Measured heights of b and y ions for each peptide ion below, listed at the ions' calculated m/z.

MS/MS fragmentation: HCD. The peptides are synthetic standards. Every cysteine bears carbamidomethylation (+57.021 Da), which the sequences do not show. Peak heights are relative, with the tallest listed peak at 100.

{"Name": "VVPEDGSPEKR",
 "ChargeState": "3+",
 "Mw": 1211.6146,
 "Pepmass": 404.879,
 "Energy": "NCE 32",
 "msms": [[152.111, 1, "y_2 2+"], [175.119, 45, "y_1"], [199.144, 42, "b_2"], [265.158, 37, "y_4 2+"], [303.214, 69, "y_2"], [308.674, 5, "y_5 2+"], [337.185, 13, "y_6 2+"], [394.698, 22, "y_7 2+"], [432.257, 15, "y_3"], [459.220, 23, "y_8 2+"], [507.746, 65, "y_9 2+"], [529.309, 69, "y_4"], [616.341, 12, "y_5"], [673.363, 72, "y_6"], [788.390, 100, "y_7"], [917.432, 71, "y_8"]]}

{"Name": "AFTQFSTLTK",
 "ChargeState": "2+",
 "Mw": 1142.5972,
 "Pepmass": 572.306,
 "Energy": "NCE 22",
 "msms": [[147.113, 37, "y_1"], [219.113, 100, "b_2"], [320.160, 39, "b_3"], [361.245, 17, "y_3"], [448.219, 13, "b_4"], [463.253, 51, "y_8 2+"], [536.787, 19, "y_9 2+"], [549.324, 21, "y_5"], [696.393, 81, "y_6"], [824.451, 46, "y_7"], [925.499, 93, "y_8"]]}

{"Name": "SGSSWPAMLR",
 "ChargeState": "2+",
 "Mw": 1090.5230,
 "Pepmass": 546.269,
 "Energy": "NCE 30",
 "msms": [[145.061, 5, "b_2"], [175.119, 3, "y_1"], [232.093, 4, "b_3"], [288.203, 2, "y_2"], [294.170, 5, "y_5 2+"], [319.125, 2, "b_4"], [387.210, 2, "y_6 2+"], [419.243, 2, "y_3"], [490.281, 3, "y_4"], [505.204, 2, "b_5"], [587.333, 100, "y_5"], [773.413, 16, "y_6"], [860.445, 10, "y_7"], [947.477, 3, "y_8"], [1004.498, 1, "y_9"]]}

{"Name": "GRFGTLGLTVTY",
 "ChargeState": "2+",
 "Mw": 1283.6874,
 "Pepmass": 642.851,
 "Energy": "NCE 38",
 "msms": [[182.081, 91, "y_1"], [214.130, 8, "b_2"], [283.129, 100, "y_2"], [345.190, 5, "b_7 2+"], [361.198, 2, "b_3"], [401.732, 3, "b_8 2+"], [418.220, 3, "b_4"], [452.256, 18, "b_9 2+"], [519.267, 13, "b_5"], [552.314, 4, "b_11 2+"], [614.340, 3, "y_11 2+"], [632.352, 30, "b_6"], [689.373, 86, "b_7"], [802.457, 54, "b_8"], [903.505, 82, "b_9"], [1002.573, 27, "b_10"], [1103.621, 8, "b_11"]]}

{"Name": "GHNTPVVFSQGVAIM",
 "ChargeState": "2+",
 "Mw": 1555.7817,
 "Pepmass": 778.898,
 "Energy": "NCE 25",
 "msms": [[150.058, 10, "y_1"], [263.142, 34, "y_2"], [334.180, 9, "y_3"], [410.178, 20, "b_4"], [433.248, 3, "y_4"], [490.269, 3, "y_5"], [562.778, 36, "b_11 2+"], [606.299, 16, "b_6"], [612.312, 42, "b_12 2+"], [618.328, 6, "y_6"], [647.831, 100, "b_13 2+"], [704.373, 45, "b_14 2+"], [705.360, 41, "y_7"], [705.368, 41, "b_7"], [750.387, 17, "y_14 2+"], [852.428, 32, "y_8"], [852.436, 32, "b_8"], [939.468, 5, "b_9"], [951.497, 4, "y_9"], [1067.527, 14, "b_10"], [1124.548, 16, "b_11"], [1147.618, 3, "y_11"], [1223.617, 28, "b_12"], [1294.654, 42, "b_13"]]}

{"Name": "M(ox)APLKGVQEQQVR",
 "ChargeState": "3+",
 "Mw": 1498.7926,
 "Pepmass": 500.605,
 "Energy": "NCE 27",
 "msms": [[175.119, 3, "y_1"], [219.080, 15, "b_2"], [274.187, 2, "y_2"], [394.206, 1, "y_6 2+"], [402.246, 4, "y_3"], [421.234, 1, "b_8 2+"], [429.217, 1, "b_4"], [443.741, 1, "y_7 2+"], [485.755, 1, "b_9 2+"], [530.305, 6, "y_4"], [536.299, 11, "y_9 2+"], [592.841, 6, "y_10 2+"], [614.333, 1, "b_6"], [641.367, 100, "y_11 2+"], [659.347, 9, "y_5"], [676.886, 8, "y_12 2+"], [713.401, 2, "b_7"], [787.406, 5, "y_6"], [841.460, 1, "b_8"], [886.474, 2, "y_7"], [943.496, 8, "y_8"], [1071.591, 2, "y_9"], [1184.675, 1, "y_10"]]}

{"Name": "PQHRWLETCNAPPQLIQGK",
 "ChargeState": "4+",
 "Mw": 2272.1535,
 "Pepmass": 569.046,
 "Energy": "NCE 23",
 "msms": [[147.113, 2, "y_1"], [204.134, 1, "y_2"], [226.119, 2, "b_2"], [332.193, 2, "y_3"], [392.240, 5, "y_7 2+"], [440.766, 70, "y_8 2+"], [441.540, 11, "b_10 3+"], [445.277, 7, "y_4"], [465.219, 19, "b_11 3+"], [474.246, 1, "b_7 2+"], [476.285, 1, "y_9 2+"], [497.570, 1, "b_12 3+"], [524.770, 2, "b_8 2+"], [558.361, 12, "y_5"], [604.785, 10, "b_9 2+"], [610.302, 1, "b_15 3+"], [661.807, 57, "b_10 2+"], [686.420, 5, "y_6"], [697.325, 100, "b_11 2+"], [745.852, 10, "b_12 2+"], [783.472, 39, "y_7"], [858.407, 5, "b_14 2+"], [880.525, 27, "y_8"], [914.949, 2, "b_15 2+"]]}

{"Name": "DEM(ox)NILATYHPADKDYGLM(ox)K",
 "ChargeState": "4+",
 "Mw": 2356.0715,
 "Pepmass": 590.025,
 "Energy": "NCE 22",
 "msms": [[147.113, 3, "y_1"], [245.077, 36, "b_2"], [371.676, 2, "y_6 2+"], [392.112, 16, "b_3"], [430.876, 3, "y_11 3+"], [435.723, 2, "y_7 2+"], [464.254, 3, "y_4"], [485.231, 3, "y_12 3+"], [506.155, 12, "b_4"], [518.913, 13, "y_13 3+"], [542.592, 33, "y_14 3+"], [577.282, 24, "y_10 2+"], [577.595, 4, "b_15 3+"], [580.287, 100, "y_15 3+"], [602.769, 4, "b_10 2+"], [617.982, 13, "y_16 3+"], [619.239, 30, "b_5"], [627.317, 5, "y_5"], [645.811, 7, "y_11 2+"], [655.996, 24, "y_17 3+"], [705.008, 60, "y_18 3+"], [727.343, 7, "y_12 2+"], [732.323, 5, "b_6"], [742.344, 3, "y_6"], [777.867, 18, "y_13 2+"], [813.385, 32, "y_14 2+"], [869.927, 28, "y_15 2+"], [870.439, 24, "y_7"], [926.469, 2, "y_16 2+"]]}

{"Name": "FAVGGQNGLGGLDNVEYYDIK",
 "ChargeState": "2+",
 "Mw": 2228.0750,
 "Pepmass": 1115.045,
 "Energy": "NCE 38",
 "msms": [[147.113, 63, "y_1"], [219.113, 99, "b_2"], [260.197, 100, "y_2"], [318.181, 18, "b_3"], [375.224, 45, "y_3"], [432.224, 8, "b_5"], [538.287, 67, "y_4"], [701.350, 83, "y_5"], [830.393, 60, "y_6"], [929.461, 10, "y_7"], [1043.504, 19, "y_8"], [1158.531, 13, "y_9"], [1328.637, 11, "y_11"], [1385.658, 29, "y_12"]]}